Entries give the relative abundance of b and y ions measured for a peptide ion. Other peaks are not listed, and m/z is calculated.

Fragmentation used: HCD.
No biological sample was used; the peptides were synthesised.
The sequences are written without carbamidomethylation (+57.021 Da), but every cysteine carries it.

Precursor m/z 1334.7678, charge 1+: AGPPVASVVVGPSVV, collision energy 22
877.514/100.00% (b_10)
934.536/52.00% (b_11)
778.446/48.00% (b_9)
1217.689/23.00% (b_14)
679.377/17.00% (b_8)
656.398/14.00% (y_7)
1206.709/13.00% (y_13)
557.329/5.00% (y_6)
422.240/4.00% (b_5)
493.277/4.00% (b_6)
1118.620/4.00% (b_13)
458.261/3.00% (y_5)
842.498/3.00% (y_9)
913.535/3.00% (y_10)
580.309/2.00% (b_7)
755.466/2.00% (y_8)
401.239/1.00% (y_4)
1031.588/1.00% (b_12)

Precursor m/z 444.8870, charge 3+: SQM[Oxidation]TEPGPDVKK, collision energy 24
370.719/100.00% (y_7^2)
559.282/81.01% (y_10^2)
740.430/62.99% (y_7)
216.098/35.01% (b_2)
586.356/33.01% (y_5)
593.224/31.01% (b_5)
293.682/30.00% (y_5^2)
643.377/23.00% (y_6)
464.181/13.00% (b_4)
374.276/10.00% (y_3)
147.113/8.00% (y_1)
363.133/7.00% (b_3)
485.764/7.00% (y_9^2)
489.303/6.00% (y_4)
747.298/5.00% (b_7)
275.208/4.00% (y_2)
869.473/3.00% (y_8)
187.642/2.00% (y_3^2)

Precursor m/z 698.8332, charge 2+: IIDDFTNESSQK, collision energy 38
449.235/100.00% (y_4)
362.203/68.99% (y_3)
227.175/47.00% (b_2)
692.321/38.99% (y_6)
793.369/38.99% (y_7)
578.278/37.01% (y_5)
1170.491/36.01% (y_10)
147.113/24.00% (y_1)
275.171/23.00% (y_2)
940.437/18.99% (y_8)
1055.464/13.00% (y_9)
342.202/11.00% (b_3)
457.229/9.00% (b_4)
1283.575/6.00% (y_11)

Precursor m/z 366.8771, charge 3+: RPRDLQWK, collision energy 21
476.759/100.00% (b_7^2)
383.720/87.99% (b_6^2)
263.148/37.99% (b_4^2)
147.113/25.00% (y_1)
333.192/15.00% (y_2)
471.761/15.00% (y_7^2)
574.335/9.00% (y_4)
319.690/7.00% (b_5^2)
766.432/5.00% (b_6)
205.635/3.00% (b_3^2)
254.161/3.00% (b_2)
461.251/3.00% (y_3)
525.289/3.00% (b_4)
689.362/3.00% (y_5)
423.235/1.00% (y_6^2)
942.516/1.00% (y_7)

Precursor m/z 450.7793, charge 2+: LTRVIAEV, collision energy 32
783.472/100.00% (b_7)
654.430/83.01% (b_6)
118.086/58.98% (y_1)
583.393/47.00% (b_5)
470.309/21.00% (b_4)
371.240/18.01% (b_3)
787.467/12.00% (y_7)
686.420/7.00% (y_6)
215.139/4.00% (b_2)
235.658/2.00% (b_4^2)
247.129/2.00% (y_2)
292.200/2.00% (b_5^2)
318.166/2.00% (y_3)
327.719/2.00% (b_6^2)
392.240/1.00% (b_7^2)